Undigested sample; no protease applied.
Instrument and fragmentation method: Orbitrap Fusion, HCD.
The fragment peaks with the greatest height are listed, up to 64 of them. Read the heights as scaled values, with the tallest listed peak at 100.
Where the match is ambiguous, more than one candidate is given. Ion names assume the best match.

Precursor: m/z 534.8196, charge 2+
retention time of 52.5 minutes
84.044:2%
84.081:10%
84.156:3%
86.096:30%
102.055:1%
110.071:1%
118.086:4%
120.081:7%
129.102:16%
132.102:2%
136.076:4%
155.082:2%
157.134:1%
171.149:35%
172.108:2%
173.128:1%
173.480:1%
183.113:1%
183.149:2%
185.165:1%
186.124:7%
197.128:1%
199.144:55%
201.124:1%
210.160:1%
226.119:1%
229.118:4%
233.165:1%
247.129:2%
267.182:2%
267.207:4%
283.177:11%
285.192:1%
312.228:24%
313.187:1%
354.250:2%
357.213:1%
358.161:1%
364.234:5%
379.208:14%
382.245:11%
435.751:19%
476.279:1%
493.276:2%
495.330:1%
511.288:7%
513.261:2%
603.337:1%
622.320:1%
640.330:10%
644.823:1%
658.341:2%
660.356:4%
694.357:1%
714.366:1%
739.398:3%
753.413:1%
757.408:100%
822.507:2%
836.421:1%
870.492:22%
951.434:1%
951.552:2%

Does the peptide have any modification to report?
The answer is no.

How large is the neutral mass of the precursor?
1067.625 Da, where the mass equals 2 times (m/z − 1.00728).

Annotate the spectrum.
84.044 (immonium E-H2O) | 84.081 (immonium K-NH3) | 86.096 (immonium L/I) | 102.055 (immonium E) | 118.086 (y1) | 155.082 (internal PG) | 171.149 (a2) | 186.124 (internal GK) | 199.144 (b2) | 229.118 (y2-H2O) | 247.129 (y2) | 283.177 (internal PGK) | 285.192 (internal GKV) | 312.228 (b3) | 357.213 (internal KVE) | 358.161 (y3-H2O) | 379.208 (y7++) | 382.245 (internal PGKV) | 435.751 (y8++) | 476.279 (b9++) | 511.288 (internal PGKVE) | 603.337 (y5) | 640.330 (internal PGKVEE) | 660.356 (y6) | 739.398 (y7-H2O) | 757.408 (y7) | 822.507 (b8) | 870.492 (y8) | 951.552 (b9)

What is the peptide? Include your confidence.
VVIPGKVEEV
Probability correct: 0.99